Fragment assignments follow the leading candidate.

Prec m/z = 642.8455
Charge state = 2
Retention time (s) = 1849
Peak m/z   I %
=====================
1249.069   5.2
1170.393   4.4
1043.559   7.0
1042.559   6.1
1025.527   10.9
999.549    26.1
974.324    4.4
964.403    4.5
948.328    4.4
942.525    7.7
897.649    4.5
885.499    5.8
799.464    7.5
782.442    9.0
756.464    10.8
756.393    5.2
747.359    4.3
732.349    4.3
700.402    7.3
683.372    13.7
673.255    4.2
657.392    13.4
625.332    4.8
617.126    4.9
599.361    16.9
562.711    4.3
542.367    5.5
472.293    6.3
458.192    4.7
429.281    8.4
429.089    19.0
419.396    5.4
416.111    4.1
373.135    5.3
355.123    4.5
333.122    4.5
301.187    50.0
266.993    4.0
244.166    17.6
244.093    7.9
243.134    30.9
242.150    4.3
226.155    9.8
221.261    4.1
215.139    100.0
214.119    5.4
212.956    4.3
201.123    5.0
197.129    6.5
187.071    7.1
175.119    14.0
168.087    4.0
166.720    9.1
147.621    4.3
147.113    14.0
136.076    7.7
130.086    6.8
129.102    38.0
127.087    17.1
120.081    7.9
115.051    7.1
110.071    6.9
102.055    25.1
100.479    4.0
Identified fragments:
y1: 147.113
y2: 244.166
y3: 301.187
y4: 429.281
y5: 542.367
y6: 657.392
y7: 756.464
y8: 885.499
y9: 942.525
y10: 999.549
y1-NH3: 130.086
y2-H2O: 226.155
a1: 129.102
internal EGG: 244.093
internal EGGE: 373.135
E immonium: 102.055
Call: (+43.01)-LEGGEVDLKGPK (confident)
Modifications: carbamylation on the N-terminus; Molecular formula: C55H93N15O20; Theoretical neutral mass: 1283.6721 Da; Error: +3.4 ppm; Share of listed intensity explained: 36%; Taxon: Homo sapiens; Precursor neutral mass: 1283.676 Da

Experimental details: organism=Homo sapiens. The sample: clinical group: histologically normal; time: adult; material: monocytes; extract: SDS-PAGE gel protein fractionation; method: gel fractionation, LTQ Orbitrap Velos; fraction: 36. enzyme=trypsin. The fragments were produced by HCD.